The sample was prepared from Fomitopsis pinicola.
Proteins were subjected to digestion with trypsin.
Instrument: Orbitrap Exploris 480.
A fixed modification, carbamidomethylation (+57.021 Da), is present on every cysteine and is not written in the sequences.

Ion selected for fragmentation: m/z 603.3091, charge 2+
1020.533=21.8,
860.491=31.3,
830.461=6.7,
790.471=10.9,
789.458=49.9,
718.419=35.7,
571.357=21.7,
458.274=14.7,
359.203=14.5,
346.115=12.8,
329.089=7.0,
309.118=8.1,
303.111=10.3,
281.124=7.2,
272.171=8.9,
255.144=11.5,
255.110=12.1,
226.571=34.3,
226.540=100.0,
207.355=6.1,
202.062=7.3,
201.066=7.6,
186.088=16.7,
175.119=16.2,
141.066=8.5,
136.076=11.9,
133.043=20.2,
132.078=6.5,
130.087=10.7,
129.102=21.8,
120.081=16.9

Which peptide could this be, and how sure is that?
ANCAAFLVSPR
Reliability: 99%

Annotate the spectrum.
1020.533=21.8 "y9",
860.491=31.3 "y8",
830.461=6.7 "?",
790.471=10.9 "?",
789.458=49.9 "y7",
718.419=35.7 "y6",
571.357=21.7 "y5",
458.274=14.7 "y4",
359.203=14.5 "y3",
346.115=12.8 "b3",
329.089=7.0 "b3-NH3",
309.118=8.1 "?",
303.111=10.3 "internal-CAA",
281.124=7.2 "?",
272.171=8.9 "y2",
255.144=11.5 "y2-NH3",
255.110=12.1 "?",
226.571=34.3 "?",
226.540=100.0 "?",
207.355=6.1 "?",
202.062=7.3 "?",
201.066=7.6 "?",
186.088=16.7 "b2",
175.119=16.2 "y1",
141.066=8.5 "?",
136.076=11.9 "?",
133.043=20.2 "C(cam) immonium",
132.078=6.5 "?",
130.087=10.7 "?",
129.102=21.8 "?",
120.081=16.9 "F immonium"

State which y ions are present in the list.
y1, y2, y3, y4, y5, y6, y7, y8 and y9.

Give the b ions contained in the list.
b2 and b3.

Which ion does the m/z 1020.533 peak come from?
What appears at m/z 1020.533 is y9, namely the last 9 residues (CAAFLVSPR), charge 1+.

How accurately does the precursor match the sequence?
The expected m/z is 603.3084, making the error +1.1 ppm.